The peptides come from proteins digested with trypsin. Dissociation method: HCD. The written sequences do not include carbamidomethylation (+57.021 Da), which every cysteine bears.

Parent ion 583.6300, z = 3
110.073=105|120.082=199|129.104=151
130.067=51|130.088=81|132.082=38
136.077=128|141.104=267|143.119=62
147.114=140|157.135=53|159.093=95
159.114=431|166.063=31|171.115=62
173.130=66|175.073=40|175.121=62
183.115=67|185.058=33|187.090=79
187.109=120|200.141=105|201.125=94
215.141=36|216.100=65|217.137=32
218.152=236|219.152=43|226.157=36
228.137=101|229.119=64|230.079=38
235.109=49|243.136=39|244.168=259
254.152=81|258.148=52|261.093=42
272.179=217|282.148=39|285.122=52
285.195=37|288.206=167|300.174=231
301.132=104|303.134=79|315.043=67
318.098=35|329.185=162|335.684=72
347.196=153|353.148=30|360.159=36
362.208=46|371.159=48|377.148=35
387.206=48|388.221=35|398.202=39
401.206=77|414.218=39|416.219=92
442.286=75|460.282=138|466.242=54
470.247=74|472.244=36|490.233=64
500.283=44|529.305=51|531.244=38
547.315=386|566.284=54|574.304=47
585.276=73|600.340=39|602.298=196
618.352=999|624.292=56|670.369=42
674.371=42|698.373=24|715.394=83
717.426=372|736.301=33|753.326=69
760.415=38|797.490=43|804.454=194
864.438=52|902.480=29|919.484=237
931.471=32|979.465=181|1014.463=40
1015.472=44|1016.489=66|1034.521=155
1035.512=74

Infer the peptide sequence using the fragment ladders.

The precursor appears at m/z 583.6300 with charge 3+; its neutral mass is 1747.868 Da.

y series | from C-terminus | start H2O + H+ (19.018):
y1 147.114: +128.096 = K
y2 218.152: +71.038 = A
y3 347.196: +129.044 = E
y4 460.282: +113.086 = L/I
y5 547.315: +87.033 = S
y6 618.352: +71.037 = A
y7 717.426: +99.074 = V
y8 804.454: +87.028 = S
y9 919.484: +115.030 = a mass that would fit D
From the last y ion to the whole peptide (MH+): 829.39 = an unread stretch

b ladder, starting at 1.007 for a proton, read from the N-terminus:
b2 300.174: +299.167 = a gap consistent with L/I + W
b3 387.206: +87.032 = S
b5 602.298: +215.092 = a gap consistent with N + T, or Q + S

Between the cleavages of b 602.298 and y 919.484, by the precursor mass: 228.10 = a gap consistent with D + L/I, or E + V, or M + P, or N + N

Reading, N- to C-terminus: {299.167}S{215.092}{228.10}{115.030}SVASLEAK (unresolved stretches are given as masses). I and L are not distinguished.

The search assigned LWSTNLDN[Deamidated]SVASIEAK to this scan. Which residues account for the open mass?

299.167: LW, 299.163 by calculation
215.092: TN, 215.091 by calculation
228.10: LD, 228.111 by calculation
115.030: N[Deamidated], 115.027 by calculation
Calculated mass 1747.863 Da; observed 1747.868 Da.

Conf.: 0.99
Peak labels: y6 at 618.35; SV-CO internal at 159.11; y5 at 547.32; y7 at 717.43; y9 at 919.48; y2 at 218.15; b2 at 300.17; a2 at 272.18; b5 at 602.30; y8 at 804.45; y3-H2O at 329.19; y3 at 347.20; y1-H2O at 129.10; y1 at 147.11; y4 at 460.28; SV internal at 187.11; y2-H2O at 200.14; NL internal at 228.14; imm W at 159.09; y2-NH3 at 201.13; STNL internal at 416.22; y1-NH3 at 130.09; STN internal at 303.13; ASIE internal at 401.21; b4-H2O at 470.25; b5-NH3 at 585.28; TN internal at 216.10; LD internal at 229.12; VA internal at 171.12; VA-CO internal at 143.12; STN-H2O internal at 285.12; SVA internal at 258.15; y5-H2O at 529.31; b3 at 387.21; y11++ at 574.30; b9-H2O 13C at 1015.47; b9-H2O at 1014.46; IE internal at 243.14; y6-H2O at 600.34; IE-CO internal at 215.14; DN[Deamidated]S internal at 318.10